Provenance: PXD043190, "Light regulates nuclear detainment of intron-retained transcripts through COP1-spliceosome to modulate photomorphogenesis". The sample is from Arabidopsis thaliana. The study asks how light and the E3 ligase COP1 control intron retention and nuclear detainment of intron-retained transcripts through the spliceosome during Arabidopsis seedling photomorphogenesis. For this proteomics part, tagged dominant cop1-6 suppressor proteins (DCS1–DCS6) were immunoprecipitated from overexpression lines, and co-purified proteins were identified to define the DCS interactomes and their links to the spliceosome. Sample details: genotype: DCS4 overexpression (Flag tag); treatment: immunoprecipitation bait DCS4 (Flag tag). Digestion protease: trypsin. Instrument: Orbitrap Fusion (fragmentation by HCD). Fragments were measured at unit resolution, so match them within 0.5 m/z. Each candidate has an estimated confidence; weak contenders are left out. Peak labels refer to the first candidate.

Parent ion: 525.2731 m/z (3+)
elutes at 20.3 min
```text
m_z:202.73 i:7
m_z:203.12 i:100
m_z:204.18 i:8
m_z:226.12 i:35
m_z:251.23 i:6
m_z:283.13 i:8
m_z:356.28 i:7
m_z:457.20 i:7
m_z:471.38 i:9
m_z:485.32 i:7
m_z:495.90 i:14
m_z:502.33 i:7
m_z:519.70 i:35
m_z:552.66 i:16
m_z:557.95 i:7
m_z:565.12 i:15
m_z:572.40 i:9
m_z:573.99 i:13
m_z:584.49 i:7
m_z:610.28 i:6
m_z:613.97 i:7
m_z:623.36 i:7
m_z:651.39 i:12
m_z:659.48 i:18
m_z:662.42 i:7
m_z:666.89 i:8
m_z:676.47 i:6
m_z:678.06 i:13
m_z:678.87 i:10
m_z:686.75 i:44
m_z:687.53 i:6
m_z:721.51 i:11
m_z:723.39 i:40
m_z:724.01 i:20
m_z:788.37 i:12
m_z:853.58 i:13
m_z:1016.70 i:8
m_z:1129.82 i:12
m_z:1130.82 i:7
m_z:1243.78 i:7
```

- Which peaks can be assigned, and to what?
  203.12 (y2) | 485.32 (y5) | 572.40 (y6) | 659.48 (y7) | 853.58 (y9) | 495.90 (y10(2+)) | 552.66 (y11(2+)) | 723.39 (y14(2+)) | 356.28 (b3) | 471.38 (b4) | 584.49 (b5) | 721.51 (b6) | 573.99 (b11(2+)) | 1243.78 (b12) | 686.75 (b13(2+)) | 565.12 (b11-18(2+)) | 519.70 (prec-18(3+))

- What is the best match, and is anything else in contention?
  KNIDLHGHSSGPKPS
Confidence in the match: 99%

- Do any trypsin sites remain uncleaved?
  1, namely after K1.